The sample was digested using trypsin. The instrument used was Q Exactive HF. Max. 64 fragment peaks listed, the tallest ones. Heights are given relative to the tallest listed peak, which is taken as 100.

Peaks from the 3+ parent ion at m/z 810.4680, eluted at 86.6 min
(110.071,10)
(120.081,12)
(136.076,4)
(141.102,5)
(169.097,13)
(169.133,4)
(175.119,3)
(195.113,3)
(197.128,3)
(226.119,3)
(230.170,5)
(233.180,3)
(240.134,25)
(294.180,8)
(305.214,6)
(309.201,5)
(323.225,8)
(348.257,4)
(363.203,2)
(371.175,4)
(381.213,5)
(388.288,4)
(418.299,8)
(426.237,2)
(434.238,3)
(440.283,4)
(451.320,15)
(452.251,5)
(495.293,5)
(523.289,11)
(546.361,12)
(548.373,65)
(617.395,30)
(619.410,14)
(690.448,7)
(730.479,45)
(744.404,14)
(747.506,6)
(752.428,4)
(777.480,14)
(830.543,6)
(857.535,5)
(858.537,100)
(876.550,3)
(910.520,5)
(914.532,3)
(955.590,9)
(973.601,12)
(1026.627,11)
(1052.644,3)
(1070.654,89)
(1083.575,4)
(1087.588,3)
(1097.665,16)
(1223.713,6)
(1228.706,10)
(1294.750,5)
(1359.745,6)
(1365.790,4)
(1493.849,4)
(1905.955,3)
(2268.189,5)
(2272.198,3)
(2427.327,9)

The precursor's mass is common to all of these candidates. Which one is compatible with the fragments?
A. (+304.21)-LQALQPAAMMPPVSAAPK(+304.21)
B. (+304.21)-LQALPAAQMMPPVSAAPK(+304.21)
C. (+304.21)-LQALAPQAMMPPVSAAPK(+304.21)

Answer A: (+304.21)-LQALQPAAMMPPVSAAPK(+304.21). Matched fragment ions of the b and y series: 18 for A, 15 for B and 16 for C.

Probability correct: 99%
Peaks accounted for:
858.537 → b5+
1070.654 → y8+
548.373 → y2+
730.479 → b4+
617.395 → b3+
240.134 → int(PAA)
1097.665 → b8+
451.320 → y1+
777.480 → y5+
619.410 → y3+
169.097 → int(PA)
973.601 → y7+
546.361 → b2+
1026.627 → b7+
523.289 → int(PPVSAA)
1228.706 → b9+
955.590 → b6+
294.180 → int(PPV)
418.299 → b1+
690.448 → y4+
830.543 → a5+
1359.745 → b10+
305.214 → whole tag
381.213 → int(PPVS)
141.102 → int(PA-CO)
452.251 → int(PPVSA)
371.175 → int(PAAM)
169.133 → int(PV-CO)
226.119 → int(QP)
876.550 → y6+
1052.644 → y8-H2O+
197.128 → int(PV)
195.113 → int(PP)
426.237 → int(PVSAA)